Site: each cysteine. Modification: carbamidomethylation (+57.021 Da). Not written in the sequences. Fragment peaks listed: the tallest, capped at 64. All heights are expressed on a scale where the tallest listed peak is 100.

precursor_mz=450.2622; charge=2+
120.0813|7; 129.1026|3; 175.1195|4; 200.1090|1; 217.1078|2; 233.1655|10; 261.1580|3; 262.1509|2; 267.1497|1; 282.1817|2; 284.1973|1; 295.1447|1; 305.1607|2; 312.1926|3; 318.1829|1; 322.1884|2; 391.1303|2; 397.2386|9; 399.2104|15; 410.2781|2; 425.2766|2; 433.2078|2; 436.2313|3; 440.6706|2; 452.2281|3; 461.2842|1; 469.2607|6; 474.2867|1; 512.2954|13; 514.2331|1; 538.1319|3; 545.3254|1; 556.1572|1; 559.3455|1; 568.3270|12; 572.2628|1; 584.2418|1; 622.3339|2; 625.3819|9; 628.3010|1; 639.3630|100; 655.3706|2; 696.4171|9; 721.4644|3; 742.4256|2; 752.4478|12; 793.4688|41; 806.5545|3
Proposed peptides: {"FIAVFFR": "confident"}
Theoretical neutral mass: 898.5065 Da; Precursor mass error: +3.7 ppm; Bonds covered: 6 of 6; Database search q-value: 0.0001; Protein match: ATP-binding cassette protein subfamily B member 1 (BN1205_074080, A0A0F7V2P0); Protein positions: 769-775; Neutral mass: 898.510 Da; Residues the ladder does not order: none
Peak labels:
120.0813|7 "immonium F"; 129.1026|3 "none"; 175.1195|4 "y1+"; 200.1090|1 "none"; 217.1078|2 "none"; 233.1655|10 "a2+"; 261.1580|3 "b2+"; 262.1509|2 "none"; 267.1497|1 "internal-FF-CO"; 282.1817|2 "none"; 284.1973|1 "internal-IAV"; 295.1447|1 "internal-FF"; 305.1607|2 "y2-NH3+"; 312.1926|3 "none"; 318.1829|1 "internal-AVF"; 322.1884|2 "y2+"; 391.1303|2 "none"; 397.2386|9 "none"; 399.2104|15 "none"; 410.2781|2 "none"; 425.2766|2 "none"; 433.2078|2 "none"; 436.2313|3 "none"; 440.6706|2 "none"; 452.2281|3 "y3-NH3+"; 461.2842|1 "none"; 469.2607|6 "y3+"; 474.2867|1 "none"; 512.2954|13 "none"; 514.2331|1 "none"; 538.1319|3 "none"; 545.3254|1 "none"; 556.1572|1 "none"; 559.3455|1 "none"; 568.3270|12 "y4+"; 572.2628|1 "none"; 584.2418|1 "none"; 622.3339|2 "y5-NH3+"; 625.3819|9 "none"; 628.3010|1 "none"; 639.3630|100 "y5+"; 655.3706|2 "none"; 696.4171|9 "none"; 721.4644|3 "none"; 742.4256|2 "none"; 752.4478|12 "y6+"; 793.4688|41 "none"; 806.5545|3 "none"

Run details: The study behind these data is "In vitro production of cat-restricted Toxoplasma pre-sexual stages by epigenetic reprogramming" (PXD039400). The study covers Homo sapiens and Toxoplasma gondii RH. Sample details: strain: RH AP2XII-1 mAID / AP2XI-2 mAID; material: infected human foreskin fibroblast cells; genotype: AP2XII-1 and AP2XI-2 conditional double knockdown (auxin-inducible degron); treatment: indole-3-acetic acid (AP2 depletion); time: 48 h; medium: DMEM with 10% fetal bovine serum. Enzyme: trypsin. These spectra were measured on Q Exactive HF.